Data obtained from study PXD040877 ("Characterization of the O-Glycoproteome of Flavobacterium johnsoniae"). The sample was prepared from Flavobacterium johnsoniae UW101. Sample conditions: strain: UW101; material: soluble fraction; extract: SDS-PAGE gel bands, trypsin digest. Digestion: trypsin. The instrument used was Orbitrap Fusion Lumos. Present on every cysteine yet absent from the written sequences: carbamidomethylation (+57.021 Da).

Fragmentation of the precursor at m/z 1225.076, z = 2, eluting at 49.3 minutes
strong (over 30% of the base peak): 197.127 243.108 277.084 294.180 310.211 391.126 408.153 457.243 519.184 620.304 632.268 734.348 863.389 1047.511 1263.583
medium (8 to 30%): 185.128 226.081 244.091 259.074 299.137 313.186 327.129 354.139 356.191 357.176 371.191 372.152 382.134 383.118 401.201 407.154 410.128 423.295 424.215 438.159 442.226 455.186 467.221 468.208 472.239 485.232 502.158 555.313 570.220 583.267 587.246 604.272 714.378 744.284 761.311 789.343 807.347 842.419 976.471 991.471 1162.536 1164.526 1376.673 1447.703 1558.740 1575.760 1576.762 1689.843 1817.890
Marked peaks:
294.180  y2 +FK
457.243  y3 +Y
620.304  y4 +Y
734.348  y5 +N
863.389  y6 +E
976.471  y7 +I
1047.511  y8 +A
1162.536  y9 +D
1263.583  y10 +T
1376.673  y11 +I
1447.703  y12 +A
1575.760  y13 +Q
1817.890  y15 +EI
277.084  b2 +M[+15.9949]E
391.126  b3 +N
519.184  b4 +Q
632.268  b5 +I
761.311  b6 +E
1558.740  y13-NH3
259.074  b2-H2O
327.129  b3-CH4SO
455.186  b4-CH4SO
502.158  b4-NH3
744.284  b6-NH3
604.272  a5
185.128  int. AI
226.081  int. EN-H2O
243.108  int. NQ
244.091  int. EN
313.186  int. IQA
354.139  int. ENQ-H2O
356.191  int. NQI
357.176  int. IEN
371.191  int. QIE
372.152  int. ENQ
401.201  int. AITD
407.154  int. ENY
442.226  int. EIQA
485.232  int. ENQI
570.220  int. ENYY
1576.762  y13 isotope
Ranking:
* M[+15.9949]ENQIEIQAITDAIENYYFK 0.99
Modifications: oxidation on M1 | Intensity explained: 73% | Backbone bonds with an ion: 17 of 19 | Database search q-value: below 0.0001 | Protein match: Lumazine-binding (Fjoh_3993, A5FCS3) | Protein's organism: Flavobacterium johnsoniae | Observed mass: 2448.137 Da | Order taken from the database: M1-E2, F19-K20